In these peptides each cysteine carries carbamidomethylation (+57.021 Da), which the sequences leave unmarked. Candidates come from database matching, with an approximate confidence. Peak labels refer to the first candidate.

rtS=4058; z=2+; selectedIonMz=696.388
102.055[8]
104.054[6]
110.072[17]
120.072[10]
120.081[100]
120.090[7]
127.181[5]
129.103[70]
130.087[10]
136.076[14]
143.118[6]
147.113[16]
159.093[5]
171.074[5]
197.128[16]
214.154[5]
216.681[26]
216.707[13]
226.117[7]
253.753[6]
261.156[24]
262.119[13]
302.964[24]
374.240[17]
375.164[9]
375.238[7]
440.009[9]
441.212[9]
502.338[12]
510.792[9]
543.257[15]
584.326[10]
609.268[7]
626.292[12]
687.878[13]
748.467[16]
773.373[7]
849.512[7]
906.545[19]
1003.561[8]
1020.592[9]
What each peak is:
y1 +K	147.113
y2 +N	261.156
y3 +L	374.240
y4 +K	502.338
y6 +FV	748.467
y7 +T	849.512
y8 +G	906.545
y9 +N	1020.592
y9++	510.792
y10++ +F	584.326
b5	543.257
y1-H2O	129.103
y1-NH3	130.087
y9-NH3	1003.561
b6-H2O	626.292
b7-H2O	773.373
a2	197.128
precursor-NH3++	687.878
internal FN	262.119
internal FVK	375.238
immonium F	120.081
Top candidate: (-17.03)-QIFNGTFVKLNK (prob. 99%)
Monoisotopic mass: 1390.7609 Da | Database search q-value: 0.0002 | Taxon: Homo sapiens | Neutral mass: 1390.761 Da | Residues the ladder does not order: Q1-I2, F7-V8

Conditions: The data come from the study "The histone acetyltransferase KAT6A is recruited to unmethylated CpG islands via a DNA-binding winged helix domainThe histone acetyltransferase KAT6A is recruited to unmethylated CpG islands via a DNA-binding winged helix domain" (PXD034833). Sampled organism(s): Homo sapiens. Sample conditions: strain: HEK293; material: cells; extract: FLAG immunoprecipitation. enzyme=trypsin. Fragmentation: HCD; instrument: Q Exactive HF.